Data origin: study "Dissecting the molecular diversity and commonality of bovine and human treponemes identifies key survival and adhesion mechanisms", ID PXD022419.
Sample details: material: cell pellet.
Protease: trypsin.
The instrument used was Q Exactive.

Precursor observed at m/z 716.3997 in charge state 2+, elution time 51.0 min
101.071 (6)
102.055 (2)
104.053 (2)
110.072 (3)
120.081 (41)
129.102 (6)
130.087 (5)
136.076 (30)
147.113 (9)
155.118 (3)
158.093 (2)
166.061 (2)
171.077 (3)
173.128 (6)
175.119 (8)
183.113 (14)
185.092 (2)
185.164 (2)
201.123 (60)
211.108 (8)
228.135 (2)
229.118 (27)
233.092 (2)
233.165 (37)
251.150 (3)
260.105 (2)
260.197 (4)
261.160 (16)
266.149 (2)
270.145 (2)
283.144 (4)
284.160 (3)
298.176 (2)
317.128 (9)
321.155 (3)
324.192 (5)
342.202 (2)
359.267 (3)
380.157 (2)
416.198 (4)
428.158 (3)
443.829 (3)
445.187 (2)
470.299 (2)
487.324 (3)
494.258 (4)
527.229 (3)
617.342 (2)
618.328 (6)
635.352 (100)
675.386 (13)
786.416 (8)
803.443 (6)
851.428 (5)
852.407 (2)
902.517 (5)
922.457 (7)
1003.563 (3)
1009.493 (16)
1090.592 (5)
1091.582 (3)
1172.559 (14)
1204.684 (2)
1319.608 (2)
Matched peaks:
- 201.123: a(2)
- 229.118: b(2)
- 675.386: y(6)
- 317.128: internal QGM
- 147.113: y(1)
- 786.416: y(7)-NH3
- 211.108: b(2)-H2O
- 803.443: y(7)
- 129.102: y(1)-H2O
- 101.071: Q immonium
- 130.087: y(1)-NH3
- 1090.592: y(10)
- 902.517: y(8)
- 324.192: b(3)-H2O
- 260.197: y(2)
- 416.198: internal VQGM
- 1003.563: y(9)
- 359.267: y(3)
- 487.324: y(4)
- 342.202: b(3)
- 470.299: y(4)-NH3
- 102.055: a(1)
- 104.053: M immonium
- 445.187: internal QGMQ
ID: EVLSTVQGMQVIK 99%
Modified residues: none | Chemical formula: C62H110N16O20S | Precursor mass error: +3.2 ppm | Matched intensity: 35% | Backbone bonds with an ion: 10 of 12 | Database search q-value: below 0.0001 | Neutral mass: 1430.785 Da
Another precursor seems to contribute: IFYSATDPSIYR [z=2] - y(1) 175.119, b(2) 261.160, y(5) 635.352, y(7) 851.428, y(8) 922.457, y(9) 1009.493, y(10) 1172.559